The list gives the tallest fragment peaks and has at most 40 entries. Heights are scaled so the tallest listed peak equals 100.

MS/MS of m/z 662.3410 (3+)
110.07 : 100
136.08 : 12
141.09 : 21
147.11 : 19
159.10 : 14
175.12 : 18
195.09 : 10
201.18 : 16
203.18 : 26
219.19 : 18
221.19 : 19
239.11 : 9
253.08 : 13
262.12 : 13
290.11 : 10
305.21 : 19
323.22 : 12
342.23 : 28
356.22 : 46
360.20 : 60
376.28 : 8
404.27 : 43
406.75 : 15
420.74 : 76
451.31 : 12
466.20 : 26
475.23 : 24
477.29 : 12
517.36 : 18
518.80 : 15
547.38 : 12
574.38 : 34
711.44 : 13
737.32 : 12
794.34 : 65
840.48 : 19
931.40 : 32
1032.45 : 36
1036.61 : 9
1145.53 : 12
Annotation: 175.12 -> y1 | 360.20 -> y3 | 475.23 -> y4 | 737.32 -> y6 | 794.34 -> y7 | 931.40 -> y8 | 466.20 -> y8²⁺ | 1032.45 -> y9 | 1145.53 -> y10 | 404.27 -> b1 | 517.36 -> b2 | 574.38 -> b3 | 711.44 -> b4 | 356.22 -> b4²⁺ | 840.48 -> b5 | 420.74 -> b5²⁺ | 477.29 -> b6²⁺ | 1036.61 -> b7-H2O | 518.80 -> b7-H2O²⁺ | 376.28 -> a1 | 195.09 -> internal GH | 239.11 -> internal TH | 110.07 -> imm. H
Possible peptides: {"[+304.2054]-VIGHEITHGFDDQGR": "confident, 99%"}
Formula: C79[13C]7H133N26[15N]O27 | Monoisotopic mass: 1984.0069 Da | Error: -2.9 ppm | Intensity explained: 72% | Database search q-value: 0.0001 | Source protein: Endothelin-converting enzyme 1 (C7M84_021305, A0A3R7LPK0) | Residues: 632-646 | Species: Penaeus vannamei | Peptide ends: one end was not made by the enzyme | Order taken from the database: F10-D11, Q13-G14

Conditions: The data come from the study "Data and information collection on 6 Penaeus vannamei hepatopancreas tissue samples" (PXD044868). Organism of origin: Penaeus vannamei. Protein digestion was performed with trypsin. Instrument of acquisition: Q Exactive HF.